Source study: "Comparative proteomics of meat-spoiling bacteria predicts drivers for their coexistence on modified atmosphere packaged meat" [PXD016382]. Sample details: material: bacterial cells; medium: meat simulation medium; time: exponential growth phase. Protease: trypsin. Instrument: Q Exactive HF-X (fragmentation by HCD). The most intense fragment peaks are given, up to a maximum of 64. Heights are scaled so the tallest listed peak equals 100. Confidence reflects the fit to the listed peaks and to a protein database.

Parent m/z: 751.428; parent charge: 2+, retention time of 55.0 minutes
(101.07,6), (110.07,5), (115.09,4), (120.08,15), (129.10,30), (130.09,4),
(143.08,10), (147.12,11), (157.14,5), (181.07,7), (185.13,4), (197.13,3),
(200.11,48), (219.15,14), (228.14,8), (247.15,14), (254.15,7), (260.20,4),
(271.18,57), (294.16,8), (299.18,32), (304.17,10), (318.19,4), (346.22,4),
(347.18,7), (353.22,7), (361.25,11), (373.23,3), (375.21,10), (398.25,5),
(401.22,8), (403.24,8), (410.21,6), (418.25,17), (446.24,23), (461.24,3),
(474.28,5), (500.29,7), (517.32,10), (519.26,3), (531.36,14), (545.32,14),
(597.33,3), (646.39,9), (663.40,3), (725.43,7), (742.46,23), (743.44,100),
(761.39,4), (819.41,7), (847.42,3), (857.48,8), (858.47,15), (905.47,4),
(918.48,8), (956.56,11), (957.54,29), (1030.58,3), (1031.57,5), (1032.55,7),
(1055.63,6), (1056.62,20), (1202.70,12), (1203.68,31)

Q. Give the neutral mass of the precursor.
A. The neutral mass is 1500.841 Da, from (m/z − 1.00728) × 2.

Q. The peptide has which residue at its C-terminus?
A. Lysine, written K.

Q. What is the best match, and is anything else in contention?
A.
  AAGVFVVDPN[Deamidated]GITIK - near certain

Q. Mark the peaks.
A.
115.09: a2
120.08: Imm-F
129.10: y1-H2O
130.09: y1-NH3
143.08: b2
147.12: y1
200.11: b3
219.15: VF-CO internal
228.14: AGV internal
247.15: VF internal
260.20: y2
271.18: a4
299.18: b4
304.17: GVF internal
346.22: VFV internal
361.25: y3
375.21: AGVF internal
403.24: GVFV internal
418.25: a5
446.24: b5
461.24: FVVD internal
517.32: a6
531.36: y5
545.32: b6
597.33: PN[Deamidated]GITI internal
646.39: y6
725.43: y7-H2O
743.44: y7
858.47: y8
957.54: y9
1056.62: y10
1203.68: y11

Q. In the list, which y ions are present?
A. y1, y2, y3, y5, y6, y7, y8, y9, y10 and y11.

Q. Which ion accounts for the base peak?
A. Assignment for m/z 743.44: y7, i.e. the last 7 residues (PNGITIK), charge 1+.

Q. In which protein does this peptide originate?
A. Glyoxalase family protein (BTBSAS_70003, A0A2X0SC92, Brochothrix thermosphacta), residues 261 to 275 (not unique: other genes encoding it, 1).